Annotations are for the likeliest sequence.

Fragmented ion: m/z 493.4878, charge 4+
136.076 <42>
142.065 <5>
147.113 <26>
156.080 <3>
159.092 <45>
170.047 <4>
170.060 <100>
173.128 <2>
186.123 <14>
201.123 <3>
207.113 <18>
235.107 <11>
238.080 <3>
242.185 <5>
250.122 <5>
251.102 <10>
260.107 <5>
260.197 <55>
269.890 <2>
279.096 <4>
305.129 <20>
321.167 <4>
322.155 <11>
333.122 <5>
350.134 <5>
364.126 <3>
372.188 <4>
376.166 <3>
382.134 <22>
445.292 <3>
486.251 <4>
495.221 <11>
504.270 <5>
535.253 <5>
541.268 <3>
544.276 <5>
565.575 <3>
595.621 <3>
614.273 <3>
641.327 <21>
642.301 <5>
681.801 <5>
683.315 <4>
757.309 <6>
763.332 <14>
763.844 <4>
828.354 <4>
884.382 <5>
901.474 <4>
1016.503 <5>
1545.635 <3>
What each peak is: 136.076 Imm-Y, 147.113 y1, 159.092 Imm-W, 186.123 GK internal, 207.113 YA-CO internal, 235.107 YA internal, 242.185 y2-H2O, 251.102 DY-CO internal, 260.197 y2, 279.096 DY internal, 321.167 y5(2+), 322.155 a2, 350.134 DYA internal, 364.126 HED-H2O internal, 372.188 AGKD internal, 382.134 HED internal, 486.251 y4-H2O, 495.221 LHED internal, 504.270 y4, 541.268 y14(3+), 544.276 y9(2+), 595.621 y15(3+), 641.327 y5, 683.315 y11(2+), 884.382 b7, 901.474 y7, 1016.503 y8
Hits:
- WYAGKDYADFLHEDLK, probability 99%
Formula: C93H127N21O27 | Calculated monoisotopic mass: 1969.9210 Da | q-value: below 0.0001 | Protein match: Small ribosomal subunit protein uS3 (rpsC, P21465) | Taxon: Bacillus subtilis | Order not fixed by the main ion series: A3-K5, D6-Y7, F10-L11, E13-D14

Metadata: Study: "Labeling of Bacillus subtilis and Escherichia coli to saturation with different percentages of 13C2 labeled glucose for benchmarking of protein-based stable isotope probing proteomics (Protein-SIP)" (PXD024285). The study covers Escherichia coli and Bacillus subtilis subsp. subtilis 6051-HGW. Conditions of this sample: strain: ATCC 6051; material: cells; medium: Bacillus minimal medium with glucose; treatment: glucose-2-13C labeling; dose: 0% 13C2 glucose (natural abundance). The enzyme used for digestion was trypsin. For these measurements the instrument was Q Exactive Plus and fragmentation was done by HCD.